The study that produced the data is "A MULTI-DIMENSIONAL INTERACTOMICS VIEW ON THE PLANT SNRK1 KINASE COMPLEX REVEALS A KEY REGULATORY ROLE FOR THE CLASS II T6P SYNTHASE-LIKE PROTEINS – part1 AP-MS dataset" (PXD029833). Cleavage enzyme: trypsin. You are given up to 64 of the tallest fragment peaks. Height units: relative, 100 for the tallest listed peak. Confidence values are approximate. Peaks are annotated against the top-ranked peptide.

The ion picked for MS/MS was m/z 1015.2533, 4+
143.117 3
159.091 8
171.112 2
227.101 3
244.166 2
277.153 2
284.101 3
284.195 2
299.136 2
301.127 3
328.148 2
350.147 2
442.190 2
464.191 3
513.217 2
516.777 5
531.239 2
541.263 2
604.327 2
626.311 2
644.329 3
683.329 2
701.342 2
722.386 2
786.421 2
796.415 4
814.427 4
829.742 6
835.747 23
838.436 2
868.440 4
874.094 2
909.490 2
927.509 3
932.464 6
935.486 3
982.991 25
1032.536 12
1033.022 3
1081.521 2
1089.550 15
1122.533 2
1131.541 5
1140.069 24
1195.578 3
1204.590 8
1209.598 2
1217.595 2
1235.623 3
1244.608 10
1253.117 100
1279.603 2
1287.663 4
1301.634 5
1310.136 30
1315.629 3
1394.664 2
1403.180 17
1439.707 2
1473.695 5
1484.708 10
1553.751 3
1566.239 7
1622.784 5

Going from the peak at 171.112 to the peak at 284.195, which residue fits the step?
The gap comes to 113.083. The residue that fits is leucine or isoleucine (L/I), residue mass 113.084.

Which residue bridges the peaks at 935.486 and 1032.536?
The two peaks differ by 97.050; this matches proline (P), residue mass 97.053.

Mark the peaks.
y2 +PK = 244.166; y6 = 604.327; y8 +PH = 838.436; y9 +P = 935.486; y10 +P = 1032.536; y10(2+) = 516.777; y13 +PSA = 1287.663; y14(2+) +R = 722.386; y16(2+) +YE = 868.440; y17(2+) +Q = 932.464; y18(2+) +T = 982.991; y20(2+) +NV = 1089.550; y21(2+) +T = 1140.069; y22(2+) +E = 1204.590; y23(2+) +P = 1253.117; y23(3+) = 835.747; y24(2+) +N = 1310.136; y25(2+) +W = 1403.180; y26(2+) +Y = 1484.708; y27(2+) +Y = 1566.239; y28(2+) +L = 1622.784; b2 +GL = 171.112; b3 +I = 284.195; b8 = 701.342; b9 +I = 814.427; b10 +L = 927.509; b13 +YYW = 1439.707; b14 +N = 1553.751; y22-H2O(2+) = 1195.578; y23-NH3(2+) = 1244.608; y24-NH3(2+) = 1301.634; y25-NH3(2+) = 1394.664; b7-H2O = 626.311; b8-H2O = 683.329; b9-H2O = 796.415; b12-H2O = 1235.623; a2 = 143.117; internal PE = 227.101; internal LY = 277.153; internal WN = 301.127; internal PET = 328.148; internal YW = 350.147; internal NPET = 442.190; internal YWN = 464.191; immonium W = 159.091

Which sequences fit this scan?
1) GLIDGSTGILYYWNPETNVTQYERPSAPPPHSATTPK: 0.99